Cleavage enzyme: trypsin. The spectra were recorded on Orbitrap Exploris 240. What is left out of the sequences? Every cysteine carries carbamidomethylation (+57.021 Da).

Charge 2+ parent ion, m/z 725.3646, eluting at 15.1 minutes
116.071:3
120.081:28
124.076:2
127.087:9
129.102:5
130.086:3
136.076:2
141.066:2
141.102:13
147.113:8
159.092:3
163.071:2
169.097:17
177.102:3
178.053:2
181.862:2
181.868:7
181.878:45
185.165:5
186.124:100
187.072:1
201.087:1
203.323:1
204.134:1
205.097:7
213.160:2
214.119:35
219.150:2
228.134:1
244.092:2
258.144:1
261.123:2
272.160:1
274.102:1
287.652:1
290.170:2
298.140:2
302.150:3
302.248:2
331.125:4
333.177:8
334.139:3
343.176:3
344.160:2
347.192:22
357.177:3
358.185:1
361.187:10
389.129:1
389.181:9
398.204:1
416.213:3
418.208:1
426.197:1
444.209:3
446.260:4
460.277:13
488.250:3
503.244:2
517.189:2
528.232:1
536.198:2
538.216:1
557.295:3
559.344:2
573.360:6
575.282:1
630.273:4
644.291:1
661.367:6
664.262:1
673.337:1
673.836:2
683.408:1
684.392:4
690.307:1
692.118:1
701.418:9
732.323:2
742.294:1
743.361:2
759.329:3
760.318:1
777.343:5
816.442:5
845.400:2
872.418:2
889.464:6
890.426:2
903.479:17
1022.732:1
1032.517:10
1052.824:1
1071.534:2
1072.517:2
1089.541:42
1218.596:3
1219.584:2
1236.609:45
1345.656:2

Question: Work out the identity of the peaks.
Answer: [(120.081, "Imm-F"), (129.102, "y1-H2O"), (130.086, "y1-NH3"), (147.113, "y1"), (177.102, "int FG-CO"), (186.124, "a2"), (187.072, "int GE"), (201.087, "int GE[Methyl]"), (205.097, "int FG"), (214.119, "b2"), (244.092, "int DQ"), (272.160, "y2-H2O"), (274.102, "int GES"), (290.170, "y2"), (331.125, "int SDQ"), (334.139, "int FGE"), (343.176, "b3-H2O"), (344.160, "b3-NH3"), (347.192, "y3"), (357.177, "int DQL"), (361.187, "b3"), (389.129, "int GESD"), (418.208, "b4"), (444.209, "int SDQL"), (460.277, "y4"), (573.360, "y5"), (683.408, "y6-H2O"), (684.392, "y6-NH3"), (701.418, "y6"), (816.442, "y7"), (903.479, "y8"), (1032.517, "y9"), (1071.534, "y10-H2O"), (1072.517, "y10-NH3"), (1089.541, "y10"), (1218.596, "y11-H2O"), (1219.584, "y11-NH3"), (1236.609, "y11")]

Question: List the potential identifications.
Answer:
1) NVFGESDQLIGE[Methyl]K	90%